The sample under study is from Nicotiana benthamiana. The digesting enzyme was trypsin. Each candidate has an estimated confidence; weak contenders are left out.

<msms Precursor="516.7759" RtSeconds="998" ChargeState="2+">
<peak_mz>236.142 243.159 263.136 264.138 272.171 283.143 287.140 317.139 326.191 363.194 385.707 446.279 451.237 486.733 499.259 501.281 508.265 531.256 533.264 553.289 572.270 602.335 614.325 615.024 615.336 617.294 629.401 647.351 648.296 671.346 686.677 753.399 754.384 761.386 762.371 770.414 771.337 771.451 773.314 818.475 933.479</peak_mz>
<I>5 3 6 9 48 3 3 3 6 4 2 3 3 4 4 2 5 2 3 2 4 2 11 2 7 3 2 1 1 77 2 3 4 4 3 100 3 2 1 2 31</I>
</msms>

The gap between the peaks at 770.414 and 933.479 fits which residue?
Observed difference: 163.065. Matching residue: tyrosine (Y). Residue mass: 163.063.

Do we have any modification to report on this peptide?
No, nothing to report.

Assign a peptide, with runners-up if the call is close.
VYVGNLDPR
Chance of being right: 0.99

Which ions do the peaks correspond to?
263.136 b2 | 272.171 y2 | 385.707 y7²⁺ | 508.265 prec-NH3²⁺ | 533.264 b5 | 614.325 y5 | 671.346 y6 | 761.386 b7 | 770.414 y7 | 933.479 y8